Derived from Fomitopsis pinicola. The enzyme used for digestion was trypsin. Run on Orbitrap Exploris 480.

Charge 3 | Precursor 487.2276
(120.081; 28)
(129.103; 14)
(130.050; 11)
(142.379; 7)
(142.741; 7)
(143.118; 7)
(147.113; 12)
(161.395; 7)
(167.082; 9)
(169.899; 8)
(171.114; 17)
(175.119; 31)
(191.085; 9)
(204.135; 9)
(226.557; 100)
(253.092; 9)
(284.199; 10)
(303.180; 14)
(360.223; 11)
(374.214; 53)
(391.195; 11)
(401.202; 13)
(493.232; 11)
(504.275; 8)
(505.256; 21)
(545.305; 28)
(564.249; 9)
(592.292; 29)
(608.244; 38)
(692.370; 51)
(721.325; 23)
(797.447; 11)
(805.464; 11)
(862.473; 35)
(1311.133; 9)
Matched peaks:
| m/z | ion |
|---|---|
| 374.214 | y3 |
| 608.244 | b5-18 |
| 175.119 | y1 |
| 592.292 | y5 |
| 721.325 | y6 |
| 505.256 | y4 |
| 303.180 | y2 |
| 493.232 | b4-18 |
Leading candidate: EMIHDLESMAQR
Confidence: 99%
Modifications: none
Chemical formula: C59H98N18O21S2
Precursor error: +1.0 ppm
Share of listed intensity explained: 32%
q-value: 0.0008
From protein: Argonaute-like protein (FOMPIDRAFT_1023402, S8ECS4)
Location: 689-700